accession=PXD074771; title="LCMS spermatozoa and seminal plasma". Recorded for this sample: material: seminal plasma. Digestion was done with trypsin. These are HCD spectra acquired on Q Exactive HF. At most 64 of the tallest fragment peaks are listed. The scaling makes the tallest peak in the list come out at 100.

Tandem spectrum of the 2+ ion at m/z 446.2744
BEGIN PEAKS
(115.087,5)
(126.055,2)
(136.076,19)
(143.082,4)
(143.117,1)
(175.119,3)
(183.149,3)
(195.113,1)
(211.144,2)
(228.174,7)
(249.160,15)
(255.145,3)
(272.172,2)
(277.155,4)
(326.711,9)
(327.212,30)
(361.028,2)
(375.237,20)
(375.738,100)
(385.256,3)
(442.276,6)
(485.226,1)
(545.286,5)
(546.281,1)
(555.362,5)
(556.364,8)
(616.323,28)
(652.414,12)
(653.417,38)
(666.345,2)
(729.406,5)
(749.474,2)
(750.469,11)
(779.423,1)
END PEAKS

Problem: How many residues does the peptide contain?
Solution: The peptide is 9 residues long.

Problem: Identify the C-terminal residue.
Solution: That is arginine (R).

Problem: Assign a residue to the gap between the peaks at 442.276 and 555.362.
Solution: They sit 113.086 apart, and that matches leucine or isoleucine (L/I) (residue mass 113.084).

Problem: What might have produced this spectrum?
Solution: AAPPLGPLR
Reliability: 0.95

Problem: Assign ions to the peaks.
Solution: y1+ +R = 175.119; y3+ +PL = 385.256; y4+ +G = 442.276; y5+ +L = 555.362; y6+ +P = 652.414; y6++ = 326.711; y7+ +P = 749.474; y7++ = 375.237; b2+ +AA = 143.082; a2+ = 115.087

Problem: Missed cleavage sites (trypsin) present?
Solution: None present.